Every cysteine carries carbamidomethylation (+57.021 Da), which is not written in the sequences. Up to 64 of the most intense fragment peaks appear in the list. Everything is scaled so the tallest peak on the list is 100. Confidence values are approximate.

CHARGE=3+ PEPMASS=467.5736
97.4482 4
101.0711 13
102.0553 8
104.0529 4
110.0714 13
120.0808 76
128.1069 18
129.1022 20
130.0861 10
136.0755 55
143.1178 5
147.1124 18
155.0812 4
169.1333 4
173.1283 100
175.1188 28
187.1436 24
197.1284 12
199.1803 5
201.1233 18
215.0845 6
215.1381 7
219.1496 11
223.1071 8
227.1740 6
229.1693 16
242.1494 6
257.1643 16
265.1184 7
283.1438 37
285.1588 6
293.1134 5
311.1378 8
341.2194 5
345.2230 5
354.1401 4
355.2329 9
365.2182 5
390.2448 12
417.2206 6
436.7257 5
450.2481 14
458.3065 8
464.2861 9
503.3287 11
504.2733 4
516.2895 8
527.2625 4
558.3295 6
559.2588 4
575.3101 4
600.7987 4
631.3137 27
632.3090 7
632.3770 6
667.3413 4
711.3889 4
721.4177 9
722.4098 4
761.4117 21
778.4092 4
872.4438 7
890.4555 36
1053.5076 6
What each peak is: 102.0553 is imm(E), 120.0808 is imm(F), 136.0755 is imm(Y), 173.1283 is a2, 175.1188 is y1, 201.1233 is b2, 265.1184 is internal YE-CO, 283.1438 is internal FY-CO, 293.1134 is internal YE, 311.1378 is internal FY, 390.2448 is y3, 436.7257 is y7-H2O++, 503.3287 is y4, 527.2625 is y8++, 600.7987 is y9++, 632.3770 is y5, 761.4117 is y6, 872.4438 is y7-H2O, 890.4555 is y7, 1053.5076 is y8
Top candidate: SIFYEEEISKR
Chance of being right: 0.99
Theoretical neutral mass: 1399.6983 Da; Error: +0.4 ppm; Intensity explained: 54%; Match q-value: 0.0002

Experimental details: Sampled organism(s): Mus musculus. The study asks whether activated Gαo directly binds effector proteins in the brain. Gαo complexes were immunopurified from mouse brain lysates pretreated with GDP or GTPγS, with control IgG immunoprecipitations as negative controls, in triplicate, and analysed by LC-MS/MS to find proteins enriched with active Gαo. Recorded for this sample: material: whole brain lysate immunoprecipitate; treatment: anti-Gαo IP, GTPγS; dose: 100 µM nucleotide; extract: gel plug in-gel tryptic digest. Digestion: trypsin. Setup: Q Exactive Plus, HCD.